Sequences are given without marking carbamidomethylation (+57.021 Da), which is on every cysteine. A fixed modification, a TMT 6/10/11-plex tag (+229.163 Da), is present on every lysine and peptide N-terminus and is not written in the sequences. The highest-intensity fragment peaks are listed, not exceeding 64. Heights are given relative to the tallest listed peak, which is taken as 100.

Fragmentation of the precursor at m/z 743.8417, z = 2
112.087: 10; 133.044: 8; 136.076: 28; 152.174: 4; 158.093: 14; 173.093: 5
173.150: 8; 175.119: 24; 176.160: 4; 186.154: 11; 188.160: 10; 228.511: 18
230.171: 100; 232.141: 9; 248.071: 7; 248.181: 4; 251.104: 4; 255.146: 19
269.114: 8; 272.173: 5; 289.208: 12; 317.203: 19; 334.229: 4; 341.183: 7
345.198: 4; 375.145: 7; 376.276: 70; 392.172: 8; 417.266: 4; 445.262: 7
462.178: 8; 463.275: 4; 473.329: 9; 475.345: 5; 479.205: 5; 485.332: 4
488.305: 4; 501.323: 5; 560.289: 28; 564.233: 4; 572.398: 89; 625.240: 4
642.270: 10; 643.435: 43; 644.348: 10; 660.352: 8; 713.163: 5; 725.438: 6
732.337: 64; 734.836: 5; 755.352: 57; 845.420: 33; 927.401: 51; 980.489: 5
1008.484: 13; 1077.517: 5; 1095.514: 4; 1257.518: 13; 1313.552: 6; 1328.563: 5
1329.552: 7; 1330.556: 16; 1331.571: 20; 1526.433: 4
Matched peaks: y1 +R 175.119; y2 +G 232.141; y3 +C 392.172; y4 +S 479.205; y5 +Y 642.270; y6 +L 755.352; y8 +GD 927.401; b1 +S 317.203; b2 +Q 445.262; b3 +D 560.289; b5 +GD 732.337; b6 +L 845.420; b7 +Y 1008.484; b8 +S 1095.514; y1-NH3 158.093; y3-NH3 375.145; y4-NH3 462.178; y5-NH3 625.240; b8-H2O 1077.517; a1 289.208; a2 417.266; a7 980.489; p-H2O^2+ 734.836; int(SC) 248.071; int(YS) 251.104; imm(R-NH3) 112.087; imm(C(cam)) 133.044; imm(Y) 136.076; intact tag 230.171
Best hit: SQDGDLYSCGR - 0.99
Molecular formula: C57[13C]4H96N17[15N]O23S
Calculated mass: 1485.6721 Da
Mass error: -2.2 ppm
Share of listed intensity explained: 55%
Order not shown by the fragments: G4-D5

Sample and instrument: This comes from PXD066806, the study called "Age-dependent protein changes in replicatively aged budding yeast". Organism(s): Saccharomyces cerevisiae. Experimental condition: strain: BY4743 (diploid); material: isolated nuclei. Protease used: trypsin. These spectra were measured on Q Exactive.